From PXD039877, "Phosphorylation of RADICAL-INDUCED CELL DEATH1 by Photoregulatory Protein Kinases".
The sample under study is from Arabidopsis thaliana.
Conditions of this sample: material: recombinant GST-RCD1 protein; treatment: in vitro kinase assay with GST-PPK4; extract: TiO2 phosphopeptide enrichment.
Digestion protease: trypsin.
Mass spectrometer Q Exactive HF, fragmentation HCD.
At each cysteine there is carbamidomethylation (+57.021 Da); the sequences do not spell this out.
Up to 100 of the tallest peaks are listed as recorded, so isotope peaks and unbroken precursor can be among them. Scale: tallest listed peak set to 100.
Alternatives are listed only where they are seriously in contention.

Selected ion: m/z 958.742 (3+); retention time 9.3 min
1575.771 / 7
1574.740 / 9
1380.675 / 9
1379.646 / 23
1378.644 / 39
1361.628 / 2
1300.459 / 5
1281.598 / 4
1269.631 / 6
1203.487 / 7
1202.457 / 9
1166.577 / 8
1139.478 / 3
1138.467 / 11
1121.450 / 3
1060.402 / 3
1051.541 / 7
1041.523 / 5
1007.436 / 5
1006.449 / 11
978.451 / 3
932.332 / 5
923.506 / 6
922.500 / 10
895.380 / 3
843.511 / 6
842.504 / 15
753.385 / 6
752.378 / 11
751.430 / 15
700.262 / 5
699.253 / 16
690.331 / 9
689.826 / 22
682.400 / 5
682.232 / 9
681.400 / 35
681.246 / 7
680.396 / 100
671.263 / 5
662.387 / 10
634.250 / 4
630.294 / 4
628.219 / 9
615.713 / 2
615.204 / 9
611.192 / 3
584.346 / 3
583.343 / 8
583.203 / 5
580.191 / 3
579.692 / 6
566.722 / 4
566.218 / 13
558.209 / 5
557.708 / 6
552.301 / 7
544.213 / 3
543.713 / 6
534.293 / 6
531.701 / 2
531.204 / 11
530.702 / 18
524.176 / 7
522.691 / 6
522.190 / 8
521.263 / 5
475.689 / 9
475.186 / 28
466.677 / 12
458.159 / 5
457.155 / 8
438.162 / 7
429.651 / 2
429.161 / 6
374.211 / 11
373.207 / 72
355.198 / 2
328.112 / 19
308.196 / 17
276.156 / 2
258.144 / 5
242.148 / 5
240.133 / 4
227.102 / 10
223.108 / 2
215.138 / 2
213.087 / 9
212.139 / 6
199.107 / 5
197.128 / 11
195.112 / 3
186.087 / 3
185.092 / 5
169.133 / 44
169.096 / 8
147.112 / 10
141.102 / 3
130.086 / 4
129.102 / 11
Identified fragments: 147.112 is y1 +K; 276.156 is y2 +E; 373.207 is y3 +P; 583.343 is y5 +PL; 680.396 is y6 +P; 751.430 is y7 +A; 922.500 is y9 +GN; 1051.541 is y10 +E; 1166.577 is y11 +D; 1281.598 is y12 +D; 1378.644 is y13 +P; 689.826 is y13^2+; 634.250 is b5; 579.692 is b10^2+; 615.204 is b11^2+ +A; 1300.459 is b12 +A; 699.253 is b13^2+ +P; 129.102 is y1-H2O; 130.086 is y1-NH3; 258.144 is y2-H2O; 355.198 is y3-H2O; 662.387 is y6-H2O; 1361.628 is y13-NH3; 212.139 is b2-CH4SO; 438.162 is b8-H3PO4^2+; 932.332 is b9-H3PO4; 466.677 is b9-H3PO4^2+; 1060.402 is b10-H3PO4; 530.702 is b10-H3PO4^2+; 566.218 is b11-H3PO4^2+; 1202.457 is b12-H3PO4; 141.102 is int. AP-CO; 169.096 is int. AP; 169.133 is int. PV-CO; 185.092 is int. PD-CO; 186.087 is int. GQ; 195.112 is int. PP; 197.128 is int. PV; 199.107 is int. PE-CO; 213.087 is int. PD; 227.102 is int. PE; 240.133 is int. AAP; 308.196 is int. PPL; 328.112 is int. PDD; 457.155 is int. PDDE; 534.293 is int. PPLPE; 628.219 is int. PDDEGN; 374.211 is y3 isotope; 458.159 is int. PDDE isotope; 531.204 is b10-H3PO4^2+ isotope; 566.722 is b11-H3PO4^2+ isotope; 580.191 is b10^2+ isotope; 584.346 is y5 isotope; 681.400 is y6 isotope; 682.400 is y6 2nd isotope; 690.331 is y13^2+ isotope; 923.506 is y9 isotope; 1379.646 is y13 isotope
Top candidate: KM[Oxidation]DENDS[Phospho]GGQAAPVPDDEGNAPPLPEK
Confidence in the match: good
Modifications: oxidation on M2 and phosphorylation on S7; Calculated mass: 2873.2063 Da; Precursor neutral mass: 2873.204 Da; Order taken from the database: K1-N5, D6-Q10, G19-N20, P23-L24